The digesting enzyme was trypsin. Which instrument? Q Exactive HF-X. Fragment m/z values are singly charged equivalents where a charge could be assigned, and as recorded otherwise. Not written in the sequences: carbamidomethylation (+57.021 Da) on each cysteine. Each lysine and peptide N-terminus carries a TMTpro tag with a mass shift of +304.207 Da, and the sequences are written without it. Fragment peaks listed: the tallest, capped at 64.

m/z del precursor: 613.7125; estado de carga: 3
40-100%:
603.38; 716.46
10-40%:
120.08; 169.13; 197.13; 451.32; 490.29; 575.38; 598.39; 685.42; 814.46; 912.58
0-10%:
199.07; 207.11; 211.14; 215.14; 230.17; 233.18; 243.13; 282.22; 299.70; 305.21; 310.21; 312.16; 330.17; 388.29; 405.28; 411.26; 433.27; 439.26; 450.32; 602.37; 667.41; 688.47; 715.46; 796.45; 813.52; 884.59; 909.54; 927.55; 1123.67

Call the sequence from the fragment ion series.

Precursor neutral mass is 1838.116 Da (m/z 613.7125, charge state 3+).

Start at 19.018 (water plus a proton) and follow the y series from the C-terminus:
y1 451.32: +432.30 = K(+304.21)
y2 598.39: +147.07 = F
y3 685.42: +87.03 = S
y4 814.46: +129.04 = E
y5 927.55: +113.09 = L/I
y7 1123.67: +196.12 = a gap that may be P + V (this step gives no order)
Remaining mass between the last y ion and MH+: 715.45 = a gap that this step does not resolve

The b series is read from the N-terminus and starts from a proton (1.007):
b1 433.27: +432.26 = Q with the terminal +304.21
b2 490.29: +57.02 = G
b3 603.38: +113.09 = L/I
b4 716.46: +113.08 = L/I
b5 813.52: +97.06 = P
b6 912.58: +99.06 = V

With a calculated mass of 1838.116 Da, QGLLPVLESFK is the matched peptide. The masses do not tell L from I, so that choice is not read from the ladders.

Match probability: 99%
Fragment matches: 451.32 [y1]; 598.39 [y2]; 299.70 [y2++]; 685.42 [y3]; 814.46 [y4]; 927.55 [y5]; 1123.67 [y7]; 433.27 [b1]; 490.29 [b2]; 603.38 [b3]; 716.46 [b4]; 813.52 [b5]; 912.58 [b6]; 667.41 [y3-H2O]; 796.45 [y4-H2O]; 909.54 [y5-H2O]; 405.28 [a1]; 575.38 [a3]; 688.47 [a4]; 884.59 [a6]; 169.13 [PV-CO internal]; 197.13 [PV internal]; 211.14 [LP internal]; 215.14 [LE-CO internal]; 243.13 [LE internal]; 310.21 [LPV internal]; 312.16 [LES-H2O internal]; 330.17 [LES internal]; 439.26 [PVLE internal]; 120.08 [Imm-F]; 305.21 [intact tag]